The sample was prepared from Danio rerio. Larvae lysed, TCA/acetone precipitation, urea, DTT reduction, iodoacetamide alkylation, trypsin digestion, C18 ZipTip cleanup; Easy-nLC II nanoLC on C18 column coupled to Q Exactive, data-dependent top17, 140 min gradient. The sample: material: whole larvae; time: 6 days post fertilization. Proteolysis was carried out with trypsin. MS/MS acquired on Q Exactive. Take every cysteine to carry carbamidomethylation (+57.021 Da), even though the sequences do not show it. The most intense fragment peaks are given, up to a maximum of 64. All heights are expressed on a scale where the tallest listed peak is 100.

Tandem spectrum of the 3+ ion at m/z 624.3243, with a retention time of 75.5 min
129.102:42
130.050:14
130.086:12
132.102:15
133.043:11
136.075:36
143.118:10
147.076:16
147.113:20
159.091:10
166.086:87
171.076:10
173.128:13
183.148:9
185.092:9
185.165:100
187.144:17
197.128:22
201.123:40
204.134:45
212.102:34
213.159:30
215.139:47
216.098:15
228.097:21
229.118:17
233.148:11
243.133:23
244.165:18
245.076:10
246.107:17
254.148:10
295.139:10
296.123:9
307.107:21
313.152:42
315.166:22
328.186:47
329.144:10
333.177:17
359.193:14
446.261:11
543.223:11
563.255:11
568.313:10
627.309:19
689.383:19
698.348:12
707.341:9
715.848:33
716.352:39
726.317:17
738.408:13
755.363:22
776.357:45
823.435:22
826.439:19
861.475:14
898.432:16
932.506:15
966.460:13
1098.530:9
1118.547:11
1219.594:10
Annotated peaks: 147.113: y1 +K, 204.134: y2 +G, 333.177: y3 +E, 446.261: y4 +I, 689.383: y7 +GSV, 826.439: y8 +H, 1118.547: y10 +YE, 1219.594: y11 +T, 715.848: y13²⁺ +PN, 213.159: b2 +VI, 328.186: b3 +D, 129.102: y1-H2O, 130.086: y1-NH3, 315.166: y3-H2O, 707.341: y13-NH3²⁺, 185.165: a2, 295.139: int PNT-H2O, 313.152: int PNT, 136.075: imm Y, 716.352: y13²⁺+i
Top hit: VIDLPNTYEHGSVIEGK
How sure: 99%
Modified residues: none | Elemental formula: C83H131N21O28 | Calculated monoisotopic mass: 1869.9472 Da | Error: +2.0 ppm | Explained intensity: 42% | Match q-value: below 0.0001 | Precursor neutral mass: 1869.951 Da